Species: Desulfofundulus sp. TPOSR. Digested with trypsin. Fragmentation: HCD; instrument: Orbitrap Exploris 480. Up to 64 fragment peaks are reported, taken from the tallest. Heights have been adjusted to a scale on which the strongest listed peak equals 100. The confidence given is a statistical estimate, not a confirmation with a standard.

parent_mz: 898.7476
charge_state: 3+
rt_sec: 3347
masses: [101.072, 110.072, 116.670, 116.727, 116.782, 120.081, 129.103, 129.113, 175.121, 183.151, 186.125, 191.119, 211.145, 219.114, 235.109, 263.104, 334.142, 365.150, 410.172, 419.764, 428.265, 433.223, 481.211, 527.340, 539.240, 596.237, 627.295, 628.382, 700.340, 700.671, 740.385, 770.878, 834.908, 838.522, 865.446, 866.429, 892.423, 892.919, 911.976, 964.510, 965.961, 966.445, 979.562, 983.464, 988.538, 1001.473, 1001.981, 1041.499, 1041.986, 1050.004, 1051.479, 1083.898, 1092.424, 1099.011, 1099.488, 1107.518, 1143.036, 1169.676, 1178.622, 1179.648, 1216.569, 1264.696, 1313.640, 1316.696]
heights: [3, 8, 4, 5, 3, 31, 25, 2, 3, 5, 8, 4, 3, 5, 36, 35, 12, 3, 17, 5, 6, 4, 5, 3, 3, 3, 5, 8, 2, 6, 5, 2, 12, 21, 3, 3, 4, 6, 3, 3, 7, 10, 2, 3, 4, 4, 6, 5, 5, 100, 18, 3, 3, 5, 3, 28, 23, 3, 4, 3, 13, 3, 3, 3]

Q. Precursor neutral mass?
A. The neutral mass is 2693.221 Da, from (m/z − 1.00728) × 3.

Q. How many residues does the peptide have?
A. Peptide length = 23 residues.

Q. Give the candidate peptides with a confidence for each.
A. DFFADPAFDQARQMANEIASYMR
ID confidence: secure, 99%

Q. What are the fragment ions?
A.
mz,ion
1050.004,y18++
235.109,a2
263.104,b2
120.081,imm. F
1107.518,y19++
1143.036,y20++
410.172,b3
1216.569,y21++
334.142,int FAD
834.908,y14++
966.445,y8-NH3
965.961,y16++
1001.981,y17++ isotope
892.919,y15++ isotope
1041.499,y18-NH3++
627.295,y5
481.211,b4
1099.011,y19-NH3++
219.114,int FA
740.385,y6
892.423,y15++
1001.473,y17++
191.119,int FA-CO
175.121,y1
539.240,y4-NH3
596.237,b5
983.464,y8
101.072,imm. Q
770.878,y13++
129.113,imm. R

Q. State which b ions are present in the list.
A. b2, b3, b4 and b5.